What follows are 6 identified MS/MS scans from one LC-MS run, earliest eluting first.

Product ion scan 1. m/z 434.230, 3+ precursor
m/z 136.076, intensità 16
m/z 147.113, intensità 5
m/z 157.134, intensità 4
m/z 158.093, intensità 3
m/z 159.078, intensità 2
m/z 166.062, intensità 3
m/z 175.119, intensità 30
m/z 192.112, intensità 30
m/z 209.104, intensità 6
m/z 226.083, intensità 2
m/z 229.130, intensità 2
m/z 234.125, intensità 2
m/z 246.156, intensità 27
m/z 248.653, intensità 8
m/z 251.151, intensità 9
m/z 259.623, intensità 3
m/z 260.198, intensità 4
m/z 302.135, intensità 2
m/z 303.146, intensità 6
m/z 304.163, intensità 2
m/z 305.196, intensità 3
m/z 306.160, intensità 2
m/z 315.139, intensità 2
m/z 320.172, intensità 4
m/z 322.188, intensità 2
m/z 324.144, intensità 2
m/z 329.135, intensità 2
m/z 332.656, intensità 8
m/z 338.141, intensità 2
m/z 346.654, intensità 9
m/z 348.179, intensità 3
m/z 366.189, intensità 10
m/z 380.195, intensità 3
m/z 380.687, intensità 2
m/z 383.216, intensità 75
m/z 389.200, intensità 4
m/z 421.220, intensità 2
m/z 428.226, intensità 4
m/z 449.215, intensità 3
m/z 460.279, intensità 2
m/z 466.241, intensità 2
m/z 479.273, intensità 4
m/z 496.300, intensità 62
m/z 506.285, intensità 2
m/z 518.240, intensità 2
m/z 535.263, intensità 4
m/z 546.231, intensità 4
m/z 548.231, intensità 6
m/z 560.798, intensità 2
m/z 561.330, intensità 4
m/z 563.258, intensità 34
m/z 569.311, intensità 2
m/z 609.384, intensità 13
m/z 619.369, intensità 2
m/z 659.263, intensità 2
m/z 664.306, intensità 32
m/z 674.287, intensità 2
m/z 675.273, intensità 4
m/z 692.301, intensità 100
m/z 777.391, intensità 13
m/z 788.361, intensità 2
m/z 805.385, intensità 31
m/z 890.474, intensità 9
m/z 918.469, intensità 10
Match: YRENELLHAR
Conf.: very strong
Could also be: none
Ion assignments: 692.30 b5, 383.22 y3, 496.30 y4, 563.26 b4, 664.31 a5, 805.39 b6, 192.11 y3^2, 175.12 y1, 246.16 y2, 136.08 Imm-Y, 609.38 y5, 777.39 a6, 366.19 y3-NH3, 918.47 b7, 890.47 a7, 251.15 int LH, 346.65 b5^2, 248.65 y4^2, 209.10 int HA, 303.15 b2-NH3, 320.17 b2, 479.27 y4-NH3, 535.26 a4, 675.27 b5-NH3, 428.23 precursor-H2O^3, 546.23 b4-NH3, 158.09 y1-NH3, 449.22 b3, 305.20 y5^2, 788.36 b6-NH3, 322.19 int LHA, 338.14 b5-NH3^2, 560.80 y9-NH3^2, 569.31 y9^2, 674.29 b5-H2O, 421.22 a3, 229.13 y2-NH3

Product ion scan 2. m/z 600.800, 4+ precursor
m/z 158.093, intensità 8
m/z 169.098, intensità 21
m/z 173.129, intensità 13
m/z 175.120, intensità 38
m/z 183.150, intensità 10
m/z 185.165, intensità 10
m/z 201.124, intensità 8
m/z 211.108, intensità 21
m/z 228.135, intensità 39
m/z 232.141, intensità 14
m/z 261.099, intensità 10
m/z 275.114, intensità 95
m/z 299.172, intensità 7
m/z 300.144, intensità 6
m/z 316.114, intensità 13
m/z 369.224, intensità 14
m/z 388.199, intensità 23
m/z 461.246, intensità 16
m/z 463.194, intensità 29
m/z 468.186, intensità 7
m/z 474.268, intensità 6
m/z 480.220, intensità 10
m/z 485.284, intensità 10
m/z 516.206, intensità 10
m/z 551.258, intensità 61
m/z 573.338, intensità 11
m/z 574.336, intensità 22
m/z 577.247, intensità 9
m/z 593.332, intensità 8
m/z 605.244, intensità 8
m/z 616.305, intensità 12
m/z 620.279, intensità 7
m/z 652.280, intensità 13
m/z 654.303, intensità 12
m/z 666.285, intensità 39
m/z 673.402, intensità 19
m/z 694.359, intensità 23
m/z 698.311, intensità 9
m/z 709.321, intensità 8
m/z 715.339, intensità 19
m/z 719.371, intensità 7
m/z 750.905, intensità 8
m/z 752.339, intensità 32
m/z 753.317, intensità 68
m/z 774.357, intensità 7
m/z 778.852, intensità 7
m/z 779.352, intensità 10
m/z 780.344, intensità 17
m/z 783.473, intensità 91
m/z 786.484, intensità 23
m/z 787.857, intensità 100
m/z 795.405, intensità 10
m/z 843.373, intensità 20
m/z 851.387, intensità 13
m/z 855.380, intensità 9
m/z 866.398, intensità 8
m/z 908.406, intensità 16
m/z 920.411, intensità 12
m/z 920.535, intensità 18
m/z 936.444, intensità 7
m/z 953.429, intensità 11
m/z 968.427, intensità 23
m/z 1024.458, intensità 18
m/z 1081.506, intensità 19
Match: DDERKAPAVLSHLNAENAYMR
Conf.: strong
Could also be: none
Ion assignments: 175.12 y1, 968.43 y8, 1081.51 y9, 715.34 b6, 654.30 y5, 516.21 b4, 698.31 b6-NH3, 158.09 y1-NH3, 866.40 b8-NH3

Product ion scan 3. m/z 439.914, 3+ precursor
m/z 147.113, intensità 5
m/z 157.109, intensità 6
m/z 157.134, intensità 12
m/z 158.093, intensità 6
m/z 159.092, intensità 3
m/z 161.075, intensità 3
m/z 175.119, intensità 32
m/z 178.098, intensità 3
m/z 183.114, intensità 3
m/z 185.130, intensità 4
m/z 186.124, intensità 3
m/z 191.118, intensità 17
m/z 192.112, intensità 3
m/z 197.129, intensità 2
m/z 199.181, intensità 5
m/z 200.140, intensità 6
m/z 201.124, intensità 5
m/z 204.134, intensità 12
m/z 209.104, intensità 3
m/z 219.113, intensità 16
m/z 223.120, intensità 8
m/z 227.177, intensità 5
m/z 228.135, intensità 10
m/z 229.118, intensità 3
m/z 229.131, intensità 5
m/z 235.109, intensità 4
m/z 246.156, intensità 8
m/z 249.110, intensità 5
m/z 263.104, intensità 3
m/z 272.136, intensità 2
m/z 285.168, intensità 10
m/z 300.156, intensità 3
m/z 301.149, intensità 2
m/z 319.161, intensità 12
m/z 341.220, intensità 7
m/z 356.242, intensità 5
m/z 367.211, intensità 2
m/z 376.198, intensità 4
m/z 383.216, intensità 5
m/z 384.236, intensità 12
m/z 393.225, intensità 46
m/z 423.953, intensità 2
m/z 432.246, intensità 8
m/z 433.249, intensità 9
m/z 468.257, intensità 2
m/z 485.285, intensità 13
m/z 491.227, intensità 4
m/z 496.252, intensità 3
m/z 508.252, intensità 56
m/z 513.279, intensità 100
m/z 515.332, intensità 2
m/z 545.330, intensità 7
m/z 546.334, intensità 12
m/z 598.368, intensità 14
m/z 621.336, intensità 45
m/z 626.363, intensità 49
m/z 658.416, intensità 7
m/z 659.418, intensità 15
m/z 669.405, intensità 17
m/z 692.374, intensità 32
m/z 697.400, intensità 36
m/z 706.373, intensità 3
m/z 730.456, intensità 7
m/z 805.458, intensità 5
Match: RQVEIALDFAR
Conf.: very strong
Could also be: none
Ion assignments: 513.28 b4, 508.25 y4, 626.36 b5, 393.23 y3, 621.34 y5, 697.40 b6, 692.37 y6, 175.12 y1, 669.41 a6, 598.37 a5, 485.29 a4, 384.24 b3, 157.13 int IA-CO, 285.17 b2, 228.14 int QV, 246.16 y2, 158.09 y1-NH3, 200.14 int QV-CO, 157.11 y1-H2O, 229.13 y2-NH3, 805.46 y7, 356.24 a3, 201.12 int VE-CO, 185.13 int IA, 235.11 int DF-CO, 376.20 y3-NH3, 491.23 y4-NH3, 300.16 int ALD, 229.12 int VE, 263.10 int DF, 496.25 b4-NH3, 367.21 b3-NH3
Probably co-isolated: FAIIIDGK, charge 2, m/z 438.76; its peaks: 147.11 y1, 204.13 y2, 219.11 b2, 319.16 y3, 432.25 y4, 545.33 y5, 658.42 y6

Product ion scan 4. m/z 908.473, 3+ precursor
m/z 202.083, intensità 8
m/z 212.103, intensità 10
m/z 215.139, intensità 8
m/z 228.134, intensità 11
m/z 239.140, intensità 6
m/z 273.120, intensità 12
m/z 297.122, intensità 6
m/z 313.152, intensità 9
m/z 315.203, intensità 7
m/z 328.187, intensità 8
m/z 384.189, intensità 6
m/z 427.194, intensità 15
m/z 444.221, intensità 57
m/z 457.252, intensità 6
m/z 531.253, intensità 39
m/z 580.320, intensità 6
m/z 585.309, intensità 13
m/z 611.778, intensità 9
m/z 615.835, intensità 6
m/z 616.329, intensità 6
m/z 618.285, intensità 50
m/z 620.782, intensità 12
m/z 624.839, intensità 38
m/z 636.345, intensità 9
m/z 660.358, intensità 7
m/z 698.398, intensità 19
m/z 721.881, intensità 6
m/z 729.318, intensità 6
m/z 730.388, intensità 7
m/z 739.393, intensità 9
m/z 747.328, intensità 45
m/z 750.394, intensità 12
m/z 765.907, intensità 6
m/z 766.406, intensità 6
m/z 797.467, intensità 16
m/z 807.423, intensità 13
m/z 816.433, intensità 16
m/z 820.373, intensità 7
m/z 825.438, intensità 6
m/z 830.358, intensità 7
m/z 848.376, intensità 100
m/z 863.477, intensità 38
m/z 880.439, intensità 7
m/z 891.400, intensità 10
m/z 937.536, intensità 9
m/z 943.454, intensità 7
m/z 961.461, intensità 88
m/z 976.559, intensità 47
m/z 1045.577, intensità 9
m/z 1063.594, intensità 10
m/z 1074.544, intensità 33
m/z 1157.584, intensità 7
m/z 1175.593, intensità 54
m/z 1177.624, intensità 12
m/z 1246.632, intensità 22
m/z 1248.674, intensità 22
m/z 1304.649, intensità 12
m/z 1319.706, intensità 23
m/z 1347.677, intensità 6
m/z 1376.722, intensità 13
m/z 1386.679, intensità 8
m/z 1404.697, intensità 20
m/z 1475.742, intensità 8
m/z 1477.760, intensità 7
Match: GAVLTHGNLISNAAGTATLLTESSPGDR
Conf.: very strong
Could also be: none
Ion assignments: 848.38 y8, 961.46 y9, 444.22 y4, 1175.59 y11, 618.29 y6, 976.56 b10, 747.33 y7, 531.25 y5, 863.48 b9, 624.84 b13^2, 1074.54 y10, 1319.71 b14, 1248.67 b13, 1246.63 y12, 1404.70 y14, 816.43 b18-H2O^2, 427.19 y4-NH3, 1376.72 b15, 1177.62 b12, 750.39 b8, 273.12 y2-NH3, 228.13 b3, 1063.59 b11, 636.35 b7, 1045.58 b11-H2O, 739.39 b16^2, 1386.68 y14-H2O, 202.08 int SN, 1475.74 y15, 215.14 int LT, 660.36 b14^2, 1157.58 y11-H2O, 730.39 b16-H2O^2, 943.45 y9-H2O, 830.36 y8-H2O, 580.32 b12-H2O^2, 766.41 b17-H2O^2 iso1, 616.33 b13-NH3^2, 825.44 b18^2, 765.91 b17-H2O^2, 729.32 y7-H2O, 615.84 b13-H2O^2, 1347.68 y13

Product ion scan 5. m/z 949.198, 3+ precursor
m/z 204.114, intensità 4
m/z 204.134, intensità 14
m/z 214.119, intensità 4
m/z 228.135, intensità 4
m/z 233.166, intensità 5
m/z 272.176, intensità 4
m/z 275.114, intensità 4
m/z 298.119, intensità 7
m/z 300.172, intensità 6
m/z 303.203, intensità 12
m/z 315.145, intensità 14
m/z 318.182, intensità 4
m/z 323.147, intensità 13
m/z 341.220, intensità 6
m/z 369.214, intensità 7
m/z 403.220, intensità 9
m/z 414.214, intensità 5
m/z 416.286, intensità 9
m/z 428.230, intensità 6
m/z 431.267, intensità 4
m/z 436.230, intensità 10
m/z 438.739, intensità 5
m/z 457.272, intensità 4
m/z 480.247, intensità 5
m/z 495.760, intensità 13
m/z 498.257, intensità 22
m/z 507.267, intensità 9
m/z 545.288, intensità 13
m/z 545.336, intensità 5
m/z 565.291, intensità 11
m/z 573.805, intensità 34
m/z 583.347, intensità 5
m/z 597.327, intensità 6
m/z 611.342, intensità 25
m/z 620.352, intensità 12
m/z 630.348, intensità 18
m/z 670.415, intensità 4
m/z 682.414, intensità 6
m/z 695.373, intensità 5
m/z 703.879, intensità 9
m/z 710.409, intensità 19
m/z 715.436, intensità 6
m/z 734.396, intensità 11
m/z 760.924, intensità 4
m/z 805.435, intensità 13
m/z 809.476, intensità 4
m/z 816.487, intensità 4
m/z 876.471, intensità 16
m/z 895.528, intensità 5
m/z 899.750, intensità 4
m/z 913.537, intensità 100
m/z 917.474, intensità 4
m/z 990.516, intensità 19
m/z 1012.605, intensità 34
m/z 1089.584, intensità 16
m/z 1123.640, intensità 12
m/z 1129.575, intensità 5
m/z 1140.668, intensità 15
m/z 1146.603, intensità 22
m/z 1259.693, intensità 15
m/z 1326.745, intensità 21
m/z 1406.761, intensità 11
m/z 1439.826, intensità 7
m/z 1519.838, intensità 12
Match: NAHIALNAANVGLFLWQVPTGLEIVGK
Conf.: very strong
Could also be: none
Ion assignments: 913.54 y9, 573.81 b12^2, 1012.61 y10, 611.34 int PTGLEI, 1146.60 b12, 498.26 int PTGLE, 1326.75 y12, 990.52 b10, 630.35 b13^2, 1089.58 b11, 876.47 b9, 1259.69 b13, 1140.67 y11, 315.15 int WQ, 204.13 y2, 805.44 b8, 495.76 b10^2, 323.15 b3, 1123.64 y11-NH3, 1519.84 b15, 620.35 b6, 303.20 y3, 565.29 b12-NH3^2, 734.40 b7, 1406.76 b14, 436.23 b4, 703.88 b14^2, 403.22 b8^2, 507.27 b5, 416.29 y4, 369.21 int PTGL, 1439.83 y13, 300.17 int LW, 428.23 int LWQ, 715.44 y7, 695.37 b14-NH3^2, 545.34 y5, 1129.58 b12-NH3, 895.53 y9-H2O, 438.74 b9^2, 414.21 int WQV, 214.12 int NV, 318.18 int GLF, 457.27 y9^2, 228.14 int LN, 272.18 int LW-CO, 431.27 int GLFL, 816.49 y8

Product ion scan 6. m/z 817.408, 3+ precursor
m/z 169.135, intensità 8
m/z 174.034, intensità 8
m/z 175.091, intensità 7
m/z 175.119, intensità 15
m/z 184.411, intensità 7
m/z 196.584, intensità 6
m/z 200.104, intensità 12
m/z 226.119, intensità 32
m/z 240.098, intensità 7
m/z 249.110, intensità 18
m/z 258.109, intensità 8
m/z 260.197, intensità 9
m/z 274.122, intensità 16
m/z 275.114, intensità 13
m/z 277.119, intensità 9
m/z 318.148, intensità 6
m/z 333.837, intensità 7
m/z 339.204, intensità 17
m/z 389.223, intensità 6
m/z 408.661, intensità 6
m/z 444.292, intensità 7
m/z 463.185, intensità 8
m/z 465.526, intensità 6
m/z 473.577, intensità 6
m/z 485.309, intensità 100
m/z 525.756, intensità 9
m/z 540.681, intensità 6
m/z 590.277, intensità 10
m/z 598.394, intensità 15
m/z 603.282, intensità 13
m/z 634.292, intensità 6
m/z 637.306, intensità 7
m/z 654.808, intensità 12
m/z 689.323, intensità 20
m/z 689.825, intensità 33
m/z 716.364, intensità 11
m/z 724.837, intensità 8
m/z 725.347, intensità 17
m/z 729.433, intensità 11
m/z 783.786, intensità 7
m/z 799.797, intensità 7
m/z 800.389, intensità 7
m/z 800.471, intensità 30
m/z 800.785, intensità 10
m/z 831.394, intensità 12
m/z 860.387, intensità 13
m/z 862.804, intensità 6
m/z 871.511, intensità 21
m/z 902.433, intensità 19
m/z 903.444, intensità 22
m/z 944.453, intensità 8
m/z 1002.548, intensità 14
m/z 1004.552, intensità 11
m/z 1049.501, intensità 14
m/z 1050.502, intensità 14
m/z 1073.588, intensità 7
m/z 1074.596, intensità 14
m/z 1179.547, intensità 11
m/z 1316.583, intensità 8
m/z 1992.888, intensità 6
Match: VM[+15.9949]GLGELDAFEQAAMAAMLPQLK
Conf.: very strong
Could also be: none
Ion assignments: 485.31 y4, 800.47 y7, 903.44 b9 iso1, 871.51 y8, 902.43 b9, 339.20 int LPQ, 274.12 int AAM, 598.39 y5, 1050.50 b10 iso1, 1049.50 b10, 1002.55 y9, 603.28 b6, 831.39 b8, 729.43 y6, 716.36 b7, 260.20 y2, 463.19 int DAFE, 1073.59 y10, 318.15 int M[+15.9949]GL

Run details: Organism: Chlamydomonas reinhardtii. Mildly lysed cells crosslinked with DMTMM, thylakoids purified and separated by BN-PAGE; LHL4 bands excised, re-crosslinked, in-gel digested; 180 min LC gradient, Orbitrap Exploris 480, stepped HCD, charge 3-8. Protease used: trypsin. Tandem mass spectra were obtained on Orbitrap Exploris 480.